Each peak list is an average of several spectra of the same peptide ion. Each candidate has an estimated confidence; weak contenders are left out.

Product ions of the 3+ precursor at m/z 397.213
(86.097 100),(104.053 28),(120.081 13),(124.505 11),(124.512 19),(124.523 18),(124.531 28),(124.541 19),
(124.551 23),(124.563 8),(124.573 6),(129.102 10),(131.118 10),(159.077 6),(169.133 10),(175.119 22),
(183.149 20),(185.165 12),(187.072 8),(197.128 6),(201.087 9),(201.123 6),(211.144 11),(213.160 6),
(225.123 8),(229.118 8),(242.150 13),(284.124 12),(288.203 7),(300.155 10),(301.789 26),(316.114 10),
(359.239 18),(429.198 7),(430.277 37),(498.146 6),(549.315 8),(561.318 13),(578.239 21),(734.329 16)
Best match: IDAELSMAALR (0.99)
Mods: none; Molecular formula: C50H88N14O17S; Calculated monoisotopic mass: 1188.6173 Da; Bonds covered: 8 of 10; Species: Escherichia coli; Order not shown by the fragments: I1-D2, L5-S6
Fragment matches:
(86.097 100) "immonium L/I",(104.053 28) "immonium M",(120.081 13) "n/a",(124.505 11) "n/a",(124.512 19) "n/a",(124.523 18) "n/a",(124.531 28) "n/a",(124.541 19) "n/a",
(124.551 23) "n/a",(124.563 8) "n/a",(124.573 6) "n/a",(129.102 10) "n/a",(131.118 10) "n/a",(159.077 6) "internal DA-CO",(169.133 10) "n/a",(175.119 22) "y1",
(183.149 20) "n/a",(185.165 12) "n/a",(187.072 8) "internal DA",(197.128 6) "n/a",(201.087 9) "internal AE",(201.123 6) "a2",(211.144 11) "n/a",(213.160 6) "n/a",
(225.123 8) "n/a",(229.118 8) "b2",(242.150 13) "n/a",(284.124 12) "n/a",(288.203 7) "y2",(300.155 10) "b3",(301.789 26) "n/a",(316.114 10) "internal DAE",
(359.239 18) "y3",(429.198 7) "b4",(430.277 37) "y4",(498.146 6) "n/a",(549.315 8) "n/a",(561.318 13) "y5",(578.239 21) "n/a",(734.329 16) "n/a"

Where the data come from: The material is from Escherichia coli. The peptide ions were fragmented by HCD.